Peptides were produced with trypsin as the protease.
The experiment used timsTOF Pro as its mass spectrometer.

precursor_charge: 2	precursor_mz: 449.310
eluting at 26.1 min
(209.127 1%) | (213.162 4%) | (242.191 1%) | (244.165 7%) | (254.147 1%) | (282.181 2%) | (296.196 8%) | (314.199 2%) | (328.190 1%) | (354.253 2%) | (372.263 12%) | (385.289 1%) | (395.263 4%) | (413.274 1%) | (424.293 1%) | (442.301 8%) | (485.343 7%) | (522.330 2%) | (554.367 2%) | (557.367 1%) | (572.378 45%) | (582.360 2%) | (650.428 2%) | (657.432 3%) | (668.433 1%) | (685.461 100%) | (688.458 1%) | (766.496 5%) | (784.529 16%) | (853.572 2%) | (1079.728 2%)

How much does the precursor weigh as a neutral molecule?
A neutral mass of 896.605 Da follows from (m/z − 1.00728) × 2.

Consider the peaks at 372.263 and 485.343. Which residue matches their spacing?
Difference 113.080, in line with leucine or isoleucine (L/I) (residue mass 113.084).

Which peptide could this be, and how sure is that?
LVLSIKPK, 99%

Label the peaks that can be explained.
244.165 [y2]; 372.263 [y3]; 485.343 [y4]; 572.378 [y5]; 685.461 [y6]; 784.529 [y7]; 213.162 [b2]; 413.274 [b4]; 354.253 [y3-18]; 554.367 [y5-18]; 668.433 [y6-17]; 395.263 [b4-18]; 442.301 [internal-LSIK]